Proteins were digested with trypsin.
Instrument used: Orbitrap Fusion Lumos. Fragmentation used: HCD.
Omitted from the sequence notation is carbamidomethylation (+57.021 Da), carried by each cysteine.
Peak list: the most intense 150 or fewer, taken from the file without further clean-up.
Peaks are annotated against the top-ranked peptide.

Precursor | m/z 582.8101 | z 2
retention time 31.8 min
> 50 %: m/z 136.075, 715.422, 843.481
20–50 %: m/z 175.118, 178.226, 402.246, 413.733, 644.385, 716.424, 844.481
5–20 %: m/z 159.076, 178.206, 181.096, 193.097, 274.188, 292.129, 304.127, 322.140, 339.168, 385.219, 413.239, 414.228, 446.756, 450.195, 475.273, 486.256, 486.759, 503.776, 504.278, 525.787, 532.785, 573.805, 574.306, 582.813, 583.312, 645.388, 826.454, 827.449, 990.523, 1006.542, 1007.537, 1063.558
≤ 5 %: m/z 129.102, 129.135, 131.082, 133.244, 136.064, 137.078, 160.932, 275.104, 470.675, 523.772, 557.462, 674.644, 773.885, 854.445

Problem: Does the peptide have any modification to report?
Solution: Yes, namely a diglycine remnant of ubiquitin on K6.

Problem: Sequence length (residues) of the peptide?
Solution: Number of residues: 9.

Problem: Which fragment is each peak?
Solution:
- 175.118: y1 +R
- 274.188: y2 +V
- 402.246: y3 +Q
- 644.385: y4 +K(+114.04)
- 715.422: y5 +A
- 843.481: y6 +Q
- 1006.542: y7 +Y
- 503.776: y7^2+
- 1063.558: y8 +G
- 159.076: b2 +TG
- 322.140: b3 +Y
- 450.195: b4 +Q
- 385.219: y3-NH3
- 826.454: y6-NH3
- 413.733: y6-NH3^2+
- 523.772: y8-NH3^2+
- 304.127: b3-H2O
- 131.082: a2
- 573.805: precursor-H2O^2+
- 582.813: precursor^2+
- 292.129: internal YQ
- 136.075: immonium Y
- 137.078: immonium Y 13C
- 504.278: y7^2+ 13C
- 574.306: precursor-H2O^2+ 13C
- 583.312: precursor^2+ 13C
- 645.388: y4 13C
- 716.424: y5 13C
- 844.481: y6 13C
- 1007.537: y7 13C

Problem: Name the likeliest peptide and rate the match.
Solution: TGYQAK(+114.04)QVR
Chance of being right: 0.99